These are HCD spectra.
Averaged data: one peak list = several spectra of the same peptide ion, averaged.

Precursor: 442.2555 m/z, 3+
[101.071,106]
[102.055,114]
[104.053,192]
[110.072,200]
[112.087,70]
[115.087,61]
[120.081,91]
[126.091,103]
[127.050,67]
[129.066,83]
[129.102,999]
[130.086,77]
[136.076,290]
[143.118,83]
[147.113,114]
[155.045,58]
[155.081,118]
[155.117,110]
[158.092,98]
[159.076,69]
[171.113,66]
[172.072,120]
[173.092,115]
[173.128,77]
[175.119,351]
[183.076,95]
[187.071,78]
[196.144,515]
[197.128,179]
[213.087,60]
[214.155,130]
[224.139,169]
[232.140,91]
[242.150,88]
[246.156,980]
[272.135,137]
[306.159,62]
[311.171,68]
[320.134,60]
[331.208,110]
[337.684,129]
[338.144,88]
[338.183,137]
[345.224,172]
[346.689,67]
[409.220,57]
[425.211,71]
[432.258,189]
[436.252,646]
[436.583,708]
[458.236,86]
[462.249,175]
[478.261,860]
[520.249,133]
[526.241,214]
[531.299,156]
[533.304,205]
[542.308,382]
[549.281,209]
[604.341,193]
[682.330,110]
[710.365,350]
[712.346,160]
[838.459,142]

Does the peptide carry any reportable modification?
None.

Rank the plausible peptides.
QIKPLMRPDAR (confidence 0.99)

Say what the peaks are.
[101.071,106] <a1>
[102.055,114] <?>
[104.053,192] <imm(M)>
[110.072,200] <?>
[112.087,70] <imm(R-NH3)>
[115.087,61] <?>
[120.081,91] <?>
[126.091,103] <?>
[127.050,67] <?>
[129.066,83] <?>
[129.102,999] <?>
[130.086,77] <?>
[136.076,290] <?>
[143.118,83] <?>
[147.113,114] <?>
[155.045,58] <?>
[155.081,118] <?>
[155.117,110] <?>
[158.092,98] <y1-NH3>
[159.076,69] <int. DA-CO>
[171.113,66] <?>
[172.072,120] <?>
[173.092,115] <?>
[173.128,77] <?>
[175.119,351] <y1>
[183.076,95] <?>
[187.071,78] <int. DA>
[196.144,515] <?>
[197.128,179] <?>
[213.087,60] <int. PD>
[214.155,130] <a2>
[224.139,169] <b2-H2O>
[232.140,91] <?>
[242.150,88] <b2>
[246.156,980] <y2>
[272.135,137] <?>
[306.159,62] <?>
[311.171,68] <?>
[320.134,60] <?>
[331.208,110] <?>
[337.684,129] <?>
[338.144,88] <?>
[338.183,137] <?>
[345.224,172] <?>
[346.689,67] <?>
[409.220,57] <?>
[425.211,71] <?>
[432.258,189] <?>
[436.252,646] <prec-H2O³⁺>
[436.583,708] <prec-NH3³⁺>
[458.236,86] <y4>
[462.249,175] <?>
[478.261,860] <y8²⁺>
[520.249,133] <?>
[526.241,214] <?>
[531.299,156] <b9-H2O²⁺>
[533.304,205] <y9-H2O²⁺>
[542.308,382] <y9²⁺>
[549.281,209] <?>
[604.341,193] <?>
[682.330,110] <?>
[710.365,350] <int. PLMRPD>
[712.346,160] <?>
[838.459,142] <?>

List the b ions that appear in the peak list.
b2.